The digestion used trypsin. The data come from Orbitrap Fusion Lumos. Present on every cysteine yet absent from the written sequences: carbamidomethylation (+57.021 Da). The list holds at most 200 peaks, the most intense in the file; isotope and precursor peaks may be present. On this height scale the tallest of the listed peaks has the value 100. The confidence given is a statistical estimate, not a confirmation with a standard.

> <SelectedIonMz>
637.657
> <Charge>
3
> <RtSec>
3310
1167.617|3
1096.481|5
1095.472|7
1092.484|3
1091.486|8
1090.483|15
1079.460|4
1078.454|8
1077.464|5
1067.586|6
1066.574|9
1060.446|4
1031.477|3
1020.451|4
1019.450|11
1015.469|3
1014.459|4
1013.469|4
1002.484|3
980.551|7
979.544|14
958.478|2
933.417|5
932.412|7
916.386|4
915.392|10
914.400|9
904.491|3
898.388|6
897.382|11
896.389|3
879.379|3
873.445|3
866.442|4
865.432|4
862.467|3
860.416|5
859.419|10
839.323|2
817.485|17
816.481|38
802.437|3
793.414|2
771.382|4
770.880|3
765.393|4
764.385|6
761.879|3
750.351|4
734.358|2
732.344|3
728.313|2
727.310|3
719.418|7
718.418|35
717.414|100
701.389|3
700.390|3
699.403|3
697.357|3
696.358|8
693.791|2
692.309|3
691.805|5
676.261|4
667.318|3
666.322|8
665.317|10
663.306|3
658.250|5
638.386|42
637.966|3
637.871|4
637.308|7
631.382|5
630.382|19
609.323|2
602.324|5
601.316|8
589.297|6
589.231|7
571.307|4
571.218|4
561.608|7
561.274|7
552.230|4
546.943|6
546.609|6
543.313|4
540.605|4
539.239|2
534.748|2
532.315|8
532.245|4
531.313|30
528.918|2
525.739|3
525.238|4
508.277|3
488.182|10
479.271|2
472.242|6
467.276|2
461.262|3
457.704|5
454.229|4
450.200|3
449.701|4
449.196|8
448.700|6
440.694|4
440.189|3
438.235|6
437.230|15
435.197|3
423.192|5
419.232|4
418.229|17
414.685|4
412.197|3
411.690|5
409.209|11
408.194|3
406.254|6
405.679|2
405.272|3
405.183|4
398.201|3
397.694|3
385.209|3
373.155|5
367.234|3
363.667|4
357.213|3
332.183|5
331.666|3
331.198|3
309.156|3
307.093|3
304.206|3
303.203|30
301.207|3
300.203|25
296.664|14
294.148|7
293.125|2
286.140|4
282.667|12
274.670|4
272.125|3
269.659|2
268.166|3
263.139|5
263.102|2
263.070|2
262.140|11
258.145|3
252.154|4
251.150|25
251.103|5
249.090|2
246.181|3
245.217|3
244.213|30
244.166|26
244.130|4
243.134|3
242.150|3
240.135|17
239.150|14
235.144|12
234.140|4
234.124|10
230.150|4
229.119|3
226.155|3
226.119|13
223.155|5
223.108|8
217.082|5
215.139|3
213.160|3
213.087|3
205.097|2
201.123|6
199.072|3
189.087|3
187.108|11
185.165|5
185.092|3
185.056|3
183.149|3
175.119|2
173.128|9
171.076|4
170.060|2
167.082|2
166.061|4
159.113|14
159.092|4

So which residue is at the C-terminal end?
The residue is lysine (K).

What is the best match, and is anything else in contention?
QKPQM(ox)DTSYVSVIDGVK
Probability: 0.99

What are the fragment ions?
y7 at 717.414 | y8 at 816.481 | y7 isotope at 718.418 | y5 at 531.313 | y3 at 303.203 | y6 at 630.382 | b2-NH3 at 240.135 | y4 at 418.229 | y8 isotope at 817.485 | b2-H2O at 239.150 | y9 at 979.544 | b8-NH3 at 915.392 | internal PQM(ox)D at 488.182 | y10 at 1066.574 | b8-H2O at 914.400 | b9-NH3 at 1078.454 | y5 isotope at 532.315 | y9 isotope at 980.551 | y7 2nd isotope at 719.418 | internal PQM(ox)DT at 589.231 | b9 at 1095.472 | b8 at 932.412 | y10 isotope at 1067.586 | b8 isotope at 933.417 | internal PQM(ox) at 373.155 | b9 isotope at 1096.481 | b8-H2O++ at 457.704 | b7++ at 423.192 | y6 isotope at 631.382 | b9-H2O at 1077.464 | internal PQM(ox)DTS at 676.261 | b9-NH3 isotope at 1079.460 | internal IDG at 286.140 | b6-H2O++ at 363.667 | y4 isotope at 419.232 | b7-NH3++ at 414.685 | y2 at 246.181 | y7-H2O at 699.403 | b6-NH3 at 727.310 | internal VIDG at 385.209 | y3 isotope at 304.206 | y7-NH3 at 700.390 | internal DGV at 272.125 | y11 at 1167.617 | b9-CH4SO at 1031.477 | b9-H2O++ at 539.239 | b6-NH3 isotope at 728.313

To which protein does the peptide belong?
Receptor mediated endocytosis protein, putative (EHI_105270, C4M131), residues 7 to 23.

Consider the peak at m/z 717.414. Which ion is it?
That peak, m/z 717.414, is y7: the last 7 residues (SVIDGVK), charge 1+.